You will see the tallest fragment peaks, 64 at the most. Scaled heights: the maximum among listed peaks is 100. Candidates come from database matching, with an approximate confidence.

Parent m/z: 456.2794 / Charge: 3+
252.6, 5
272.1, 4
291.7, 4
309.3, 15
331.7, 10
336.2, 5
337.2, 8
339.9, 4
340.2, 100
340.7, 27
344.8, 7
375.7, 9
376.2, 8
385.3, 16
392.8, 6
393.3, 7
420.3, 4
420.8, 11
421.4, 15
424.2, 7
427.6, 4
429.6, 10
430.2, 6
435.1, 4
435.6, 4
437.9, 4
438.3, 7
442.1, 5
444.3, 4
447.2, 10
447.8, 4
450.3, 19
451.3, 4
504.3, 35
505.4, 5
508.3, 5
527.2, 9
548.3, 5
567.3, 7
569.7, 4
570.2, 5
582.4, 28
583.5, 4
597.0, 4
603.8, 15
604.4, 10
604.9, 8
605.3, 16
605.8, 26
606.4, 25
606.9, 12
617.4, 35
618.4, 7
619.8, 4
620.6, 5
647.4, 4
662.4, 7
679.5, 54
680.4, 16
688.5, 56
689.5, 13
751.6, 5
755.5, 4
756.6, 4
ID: [+304.2071]-AQLAPPGRPR
Certainty: 0.99
Mods: a TMTpro tag on the N-terminus; Elemental formula: C54[13C]7H104N18[15N]2O15; Monoisotopic mass: 1365.8166 Da; Error: -0.1 ppm; Precursor neutral mass: 1365.816 Da; Order not fixed by the main ion series: A1-Q2, P6-R8
Interpreted peaks:
272.1  y2
340.2  y6(2+)
375.7  y7(2+)
504.3  b2
505.4  b2 isotope
582.4  y5
583.5  y5 isotope
597.0  b9(2+)
617.4  b3
618.4  b3 isotope
679.5  y6
680.4  y6 isotope
688.5  b4
689.5  b4 isotope

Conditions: In terms of species, the sample is from Streptomyces formicae. Recorded for this sample: material: whole-cell biomass; medium: SFM agar; time: 5 days growth. Protein digestion was performed with trypsin. Acquisition details: instrument Orbitrap Eclipse, fragmentation CID. MS2 resolution: low (0.5 m/z tolerance).